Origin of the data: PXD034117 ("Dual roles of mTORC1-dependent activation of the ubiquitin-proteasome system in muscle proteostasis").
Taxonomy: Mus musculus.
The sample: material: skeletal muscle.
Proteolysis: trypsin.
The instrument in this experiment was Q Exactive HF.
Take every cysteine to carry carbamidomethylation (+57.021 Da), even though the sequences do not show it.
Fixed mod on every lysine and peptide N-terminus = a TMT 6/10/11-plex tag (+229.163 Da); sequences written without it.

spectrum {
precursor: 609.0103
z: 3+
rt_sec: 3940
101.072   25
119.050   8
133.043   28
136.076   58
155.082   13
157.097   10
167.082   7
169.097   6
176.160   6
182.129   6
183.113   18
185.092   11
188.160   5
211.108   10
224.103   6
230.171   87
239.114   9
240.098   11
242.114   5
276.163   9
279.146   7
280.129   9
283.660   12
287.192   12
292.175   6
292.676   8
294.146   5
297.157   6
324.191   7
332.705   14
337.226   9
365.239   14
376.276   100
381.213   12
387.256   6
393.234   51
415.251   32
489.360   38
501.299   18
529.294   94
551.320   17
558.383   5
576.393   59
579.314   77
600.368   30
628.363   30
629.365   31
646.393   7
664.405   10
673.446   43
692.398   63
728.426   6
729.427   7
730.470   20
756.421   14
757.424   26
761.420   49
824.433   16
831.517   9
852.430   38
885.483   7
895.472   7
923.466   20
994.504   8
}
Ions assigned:
y1 376.276
tag ion 230.171
b2 579.314
b3 692.398
y3 576.393
Imm-Y 136.076
b1 393.234
y4 673.446
y2 489.360
b4 852.430
Imm-C(cam) 133.043
y5 730.470
b5 923.466
a2 551.320
a4 824.433
a1 365.239
int GP 155.082
int PS 185.092
int PS-CO 157.097
a3 664.405
y4^2 337.226
y6 831.517
b6 994.504
a5 895.472
int PS-H2O 167.082
int GPS-H2O 224.103
int GPS 242.114
y3-H2O 558.383
What it could be:
1. YWLCAATGPSIK (0.99)
Mods: only the fixed ones; Chemical formula: C79[13C]8H135N17[15N]2O21S; Error: +4.4 ppm; Explained intensity: 59%; Bonds covered: 11 of 11; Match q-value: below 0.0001; Measured neutral mass: 1824.009 Da; Order taken from the database: none